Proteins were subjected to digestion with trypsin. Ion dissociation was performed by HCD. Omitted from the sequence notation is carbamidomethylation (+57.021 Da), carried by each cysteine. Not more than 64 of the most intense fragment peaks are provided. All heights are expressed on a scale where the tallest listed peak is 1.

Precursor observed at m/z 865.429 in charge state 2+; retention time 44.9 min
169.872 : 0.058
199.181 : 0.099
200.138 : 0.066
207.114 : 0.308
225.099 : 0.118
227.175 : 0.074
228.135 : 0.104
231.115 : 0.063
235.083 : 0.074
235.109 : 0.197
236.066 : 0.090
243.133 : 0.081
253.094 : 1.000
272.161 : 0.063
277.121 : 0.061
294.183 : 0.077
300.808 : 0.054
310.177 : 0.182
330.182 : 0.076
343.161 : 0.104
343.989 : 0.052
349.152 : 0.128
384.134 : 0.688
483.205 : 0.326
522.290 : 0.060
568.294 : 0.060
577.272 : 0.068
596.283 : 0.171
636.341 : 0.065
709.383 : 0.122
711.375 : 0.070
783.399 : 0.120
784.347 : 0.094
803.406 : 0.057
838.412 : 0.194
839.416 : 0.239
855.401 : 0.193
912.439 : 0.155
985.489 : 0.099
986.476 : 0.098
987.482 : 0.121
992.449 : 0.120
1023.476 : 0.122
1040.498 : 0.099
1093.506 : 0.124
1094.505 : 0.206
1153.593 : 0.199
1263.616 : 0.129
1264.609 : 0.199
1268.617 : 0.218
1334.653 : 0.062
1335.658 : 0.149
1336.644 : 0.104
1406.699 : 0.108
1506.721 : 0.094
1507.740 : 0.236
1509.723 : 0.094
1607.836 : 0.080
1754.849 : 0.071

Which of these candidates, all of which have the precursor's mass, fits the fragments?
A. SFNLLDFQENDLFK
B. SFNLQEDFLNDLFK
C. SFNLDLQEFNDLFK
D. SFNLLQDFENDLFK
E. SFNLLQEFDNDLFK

Option C, SFNLDLQEFNDLFK. How many b and y ions does each candidate match? 8 for A, 7 for B, 12 for C, 8 for D and 7 for E.

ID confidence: very strong
Ion assignments: a2 at 207.11, b2 at 235.11, y2 at 294.18, int NLD at 343.16, b3 at 349.15, y4 at 522.29, y9-H2O²⁺ at 568.29, b5 at 577.27, y5 at 636.34, y6 at 783.40, y7 at 912.44, y8-NH3 at 1023.48, y8 at 1040.50, b9 at 1094.51, y9 at 1153.59, y10 at 1268.62
Likely co-fragmented peptide: DHMVLLEFVTAAGITHGMDELYK [z=3] - b2 at 253.09, y2 at 310.18, b3 at 384.13, b4 at 483.21, b5 at 596.28, b7 at 838.41, b8 at 985.49, y8 at 992.45, y9 at 1093.51, y14 at 1506.72